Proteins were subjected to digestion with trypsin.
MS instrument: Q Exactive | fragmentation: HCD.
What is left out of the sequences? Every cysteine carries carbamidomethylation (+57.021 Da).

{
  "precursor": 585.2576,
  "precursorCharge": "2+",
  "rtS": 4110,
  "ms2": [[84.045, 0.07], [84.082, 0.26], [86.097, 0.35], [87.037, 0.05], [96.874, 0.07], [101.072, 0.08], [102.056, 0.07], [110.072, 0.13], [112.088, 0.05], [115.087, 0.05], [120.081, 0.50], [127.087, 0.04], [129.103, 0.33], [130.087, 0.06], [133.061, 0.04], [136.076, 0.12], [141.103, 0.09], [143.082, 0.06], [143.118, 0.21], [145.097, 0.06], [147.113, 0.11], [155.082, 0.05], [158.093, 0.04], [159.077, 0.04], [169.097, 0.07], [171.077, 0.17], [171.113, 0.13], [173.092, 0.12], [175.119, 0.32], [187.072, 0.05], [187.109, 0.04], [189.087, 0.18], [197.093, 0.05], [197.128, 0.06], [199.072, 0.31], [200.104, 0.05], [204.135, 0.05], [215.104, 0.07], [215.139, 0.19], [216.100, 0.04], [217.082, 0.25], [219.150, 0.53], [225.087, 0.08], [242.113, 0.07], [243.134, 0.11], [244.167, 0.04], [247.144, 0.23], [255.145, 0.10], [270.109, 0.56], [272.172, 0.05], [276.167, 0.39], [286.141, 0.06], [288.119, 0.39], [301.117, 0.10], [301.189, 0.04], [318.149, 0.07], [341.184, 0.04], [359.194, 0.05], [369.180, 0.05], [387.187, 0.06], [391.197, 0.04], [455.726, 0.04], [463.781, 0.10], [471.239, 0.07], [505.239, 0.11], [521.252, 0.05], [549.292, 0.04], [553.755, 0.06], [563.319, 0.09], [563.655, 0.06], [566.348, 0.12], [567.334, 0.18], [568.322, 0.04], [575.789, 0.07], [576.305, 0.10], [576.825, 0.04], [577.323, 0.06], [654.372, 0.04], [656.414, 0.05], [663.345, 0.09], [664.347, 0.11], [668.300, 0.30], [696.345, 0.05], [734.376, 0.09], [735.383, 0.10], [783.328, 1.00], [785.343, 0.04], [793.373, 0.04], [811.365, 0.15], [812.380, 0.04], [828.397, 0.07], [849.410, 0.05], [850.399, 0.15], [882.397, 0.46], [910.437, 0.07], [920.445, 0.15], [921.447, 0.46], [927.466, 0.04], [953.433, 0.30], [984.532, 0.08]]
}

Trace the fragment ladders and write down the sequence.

The neutral mass calculated from the precursor m/z 585.2576 and charge 2+ is 1168.501 Da.

y-ion ladder, read starting at the C-terminus, from H2O plus a proton (19.018):
y1 175.119: +156.101 = R
y2 276.167: +101.048 = T
y3 391.197: +115.030 = D
y4 505.239: +114.042 = N
y5 668.300: +163.061 = Y
y6 783.328: +115.028 = D
y7 882.397: +99.069 = V
y8 953.433: +71.036 = A
Subtract the last y ion from the whole peptide (MH+): 216.07 = a gap (could be D + T, or E + S, in either order)

The b ladder begins at 1.007 (a proton) and is read from the N-terminus:
b2 217.082: +216.075 = a gap (could be D + T, or E + S, in either order)
b3 288.119: +71.037 = A
b4 387.187: +99.068 = V

Result: <gap 216.075>AVDYNDTR, incomplete where a mass is shown.

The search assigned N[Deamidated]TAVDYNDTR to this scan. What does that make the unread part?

N[Deamidated]T weighs 216.075, for the gap of 216.075.
Calculated mass 1168.500 Da; observed 1168.501 Da.

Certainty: very high, 98%
Identified fragments: 112.088 (imm(R-NH3)), 136.076 (imm(Y)), 158.093 (y1-NH3), 175.119 (y1), 189.087 (a2), 199.072 (b2-H2O), 217.082 (b2), 270.109 (b3-H2O), 276.167 (y2), 286.141 (int. AVD), 288.119 (b3), 359.194 (a4), 369.180 (b4-H2O), 387.187 (b4), 391.197 (y3), 505.239 (y4), 668.300 (y5), 783.328 (y6), 882.397 (y7), 953.433 (y8)